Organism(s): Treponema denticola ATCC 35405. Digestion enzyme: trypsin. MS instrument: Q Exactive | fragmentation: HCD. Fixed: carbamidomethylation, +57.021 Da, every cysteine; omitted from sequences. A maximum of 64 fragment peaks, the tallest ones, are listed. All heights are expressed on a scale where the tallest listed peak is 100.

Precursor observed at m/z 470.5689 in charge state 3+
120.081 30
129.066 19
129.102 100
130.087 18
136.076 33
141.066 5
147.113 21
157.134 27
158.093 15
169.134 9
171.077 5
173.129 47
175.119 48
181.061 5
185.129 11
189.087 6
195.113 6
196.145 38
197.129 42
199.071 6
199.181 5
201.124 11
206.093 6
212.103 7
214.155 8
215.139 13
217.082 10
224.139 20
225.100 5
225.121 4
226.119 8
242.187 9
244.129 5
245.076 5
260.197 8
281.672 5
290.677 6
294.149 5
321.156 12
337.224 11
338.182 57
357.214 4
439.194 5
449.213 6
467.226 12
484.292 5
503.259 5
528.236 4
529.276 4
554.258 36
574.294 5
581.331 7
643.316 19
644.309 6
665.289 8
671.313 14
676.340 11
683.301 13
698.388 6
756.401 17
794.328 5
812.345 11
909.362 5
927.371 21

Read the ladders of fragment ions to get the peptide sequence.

The precursor at m/z 470.5689, charge 3+, has a neutral mass of 1408.685 Da.

Beginning at water plus a proton (19.018), read the y ions from the C-terminus:
y1 175.119: +156.101 = R
y2 338.182: +163.063 = Y
y3 467.226: +129.044 = E
y4 554.258: +87.032 = S
y5 683.301: +129.043 = E
y6 812.345: +129.044 = E
y7 927.371: +115.026 = D
Beyond the last y ion, up to the whole peptide (MH+): 482.32 = a gap, not read here

These steps get as far as <gap 482.32>DEESEYR, leaving the gaps open.

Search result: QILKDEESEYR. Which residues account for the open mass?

QILK accounts for the 482.32 gap (calc. 482.322).
Peptide mass: 1408.683 Da (calculated).

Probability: 99%
Peak labels: 175.119 y1, 338.182 y2, 467.226 y3, 554.258 y4, 683.301 y5, 812.345 y6, 927.371 y7, 528.236 y8++, 158.093 y1-NH3, 321.156 y2-NH3, 449.213 y3-H2O, 665.289 y5-H2O, 794.328 y6-H2O, 909.362 y7-H2O, 224.139 b2-H2O, 225.121 b2-NH3, 337.224 b3-H2O, 581.331 b5-NH3, 290.677 b5-H2O++, 214.155 a2, 357.214 internal-LKD, 136.076 immonium Y